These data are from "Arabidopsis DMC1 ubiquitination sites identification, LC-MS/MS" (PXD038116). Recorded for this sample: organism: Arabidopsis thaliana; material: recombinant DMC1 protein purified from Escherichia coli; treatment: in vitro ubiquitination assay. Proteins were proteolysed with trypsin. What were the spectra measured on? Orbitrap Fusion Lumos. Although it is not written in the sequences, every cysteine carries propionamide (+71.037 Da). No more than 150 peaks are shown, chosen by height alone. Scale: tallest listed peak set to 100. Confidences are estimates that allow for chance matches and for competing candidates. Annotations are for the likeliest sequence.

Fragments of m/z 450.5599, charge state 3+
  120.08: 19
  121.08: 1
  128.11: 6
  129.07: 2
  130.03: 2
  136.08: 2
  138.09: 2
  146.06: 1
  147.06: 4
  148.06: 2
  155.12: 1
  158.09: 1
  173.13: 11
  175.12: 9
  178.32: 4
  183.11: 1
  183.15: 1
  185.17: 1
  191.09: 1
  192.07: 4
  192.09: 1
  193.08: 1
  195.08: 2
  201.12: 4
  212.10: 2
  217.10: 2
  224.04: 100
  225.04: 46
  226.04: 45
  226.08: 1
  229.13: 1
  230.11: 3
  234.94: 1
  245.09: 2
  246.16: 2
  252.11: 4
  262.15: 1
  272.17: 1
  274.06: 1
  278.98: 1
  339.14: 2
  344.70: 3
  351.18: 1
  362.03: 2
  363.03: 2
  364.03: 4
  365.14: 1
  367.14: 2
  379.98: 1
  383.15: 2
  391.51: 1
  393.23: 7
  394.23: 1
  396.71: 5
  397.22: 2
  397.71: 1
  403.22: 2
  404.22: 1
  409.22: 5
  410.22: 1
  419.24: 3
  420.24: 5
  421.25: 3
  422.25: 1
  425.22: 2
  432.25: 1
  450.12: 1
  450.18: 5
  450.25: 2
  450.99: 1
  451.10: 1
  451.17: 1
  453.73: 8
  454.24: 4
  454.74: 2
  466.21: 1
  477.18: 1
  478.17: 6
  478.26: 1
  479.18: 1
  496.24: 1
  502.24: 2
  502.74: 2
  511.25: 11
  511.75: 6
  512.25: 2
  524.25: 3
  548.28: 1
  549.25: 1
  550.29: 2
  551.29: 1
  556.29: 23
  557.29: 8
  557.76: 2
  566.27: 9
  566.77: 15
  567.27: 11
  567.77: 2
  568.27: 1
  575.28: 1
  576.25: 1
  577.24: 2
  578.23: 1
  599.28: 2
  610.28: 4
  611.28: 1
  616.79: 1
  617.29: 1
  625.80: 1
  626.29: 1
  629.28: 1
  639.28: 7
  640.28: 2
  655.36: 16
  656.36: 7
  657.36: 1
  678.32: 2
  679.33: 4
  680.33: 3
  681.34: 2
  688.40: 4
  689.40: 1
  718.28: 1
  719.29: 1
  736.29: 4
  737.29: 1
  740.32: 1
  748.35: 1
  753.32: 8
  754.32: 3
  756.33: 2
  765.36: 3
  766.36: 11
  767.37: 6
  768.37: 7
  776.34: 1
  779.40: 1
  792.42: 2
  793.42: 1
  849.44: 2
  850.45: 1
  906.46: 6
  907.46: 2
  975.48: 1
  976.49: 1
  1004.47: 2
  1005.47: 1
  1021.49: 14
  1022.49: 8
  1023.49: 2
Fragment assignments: 556.29 y4, 120.08 imm F, 655.36 y5, 566.77 y10-NH3++, 1021.49 y9, 567.27 y10-NH3++ iso1, 173.13 a2, 511.25 y9++, 175.12 y1, 557.29 y4 iso1, 1022.49 y9 iso1, 453.73 y8++, 656.36 y5 iso1, 393.23 y3, 511.75 y9++ iso1, 906.46 y8, 396.71 y6++, 201.12 b2, 252.11 int GGH, 454.24 y8++ iso1, 907.46 y8 iso1, 397.22 y6++ iso1, 367.14 int N[Deamidated]GGH, 792.42 y6, 454.74 y8++ iso2, 1023.49 y9 iso2, 136.08 imm Y, 849.44 y7, 567.77 y10-NH3++ iso2, 246.16 y2, 425.22 y7++, 512.25 y9++ iso2, 229.13 y2-NH3, 657.36 y5 iso2, 158.09 y1-NH3, 575.28 y10++, 850.45 y7 iso1, 183.11 b2-H2O, 626.29 y11++ iso1, 121.08 imm F iso1, 793.42 y6 iso1, 616.79 y11-H2O++, 397.71 y6++ iso2, 351.18 int GGHV, 568.27 y10-NH3++ iso3, 625.80 y11++
Possible sequences:
#1 VTQN[Deamidated]GGHVYFAR (99%)
Precursor mass error: +4.0 ppm; Measured neutral mass: 1348.658 Da; Order taken from the database: none